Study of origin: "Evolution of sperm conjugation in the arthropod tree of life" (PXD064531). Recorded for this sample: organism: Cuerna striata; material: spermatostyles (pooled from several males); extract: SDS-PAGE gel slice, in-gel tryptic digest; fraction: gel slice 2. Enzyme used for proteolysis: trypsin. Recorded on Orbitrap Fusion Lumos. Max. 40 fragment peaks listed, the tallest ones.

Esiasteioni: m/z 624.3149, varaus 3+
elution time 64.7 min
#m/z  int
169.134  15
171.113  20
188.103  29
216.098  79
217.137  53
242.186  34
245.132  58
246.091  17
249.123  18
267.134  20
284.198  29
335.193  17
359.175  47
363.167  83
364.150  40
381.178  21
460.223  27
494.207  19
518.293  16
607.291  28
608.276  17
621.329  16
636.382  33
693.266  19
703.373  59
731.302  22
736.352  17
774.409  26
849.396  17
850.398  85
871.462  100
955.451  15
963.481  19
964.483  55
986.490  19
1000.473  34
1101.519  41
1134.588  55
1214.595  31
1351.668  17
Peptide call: VLYSH[Carbamidomethyl]LDDPAGQEITR, 0.50 or [Carbamidomethyl]-VLYSHLDDPAGQEITR, 0.20 or another sequence or form, 0.30
Neutral mass: 1869.923 Da
Interpreted peaks under the best match:
| m/z | ion |
|---|---|
| 871.462 | y8 |
| 703.373 | y6 |
| 1101.519 | y10 |
| 1000.473 | b8 |
| 1214.595 | y11 |
| 774.409 | y7 |
| 986.490 | y9 |
| 518.293 | y4 |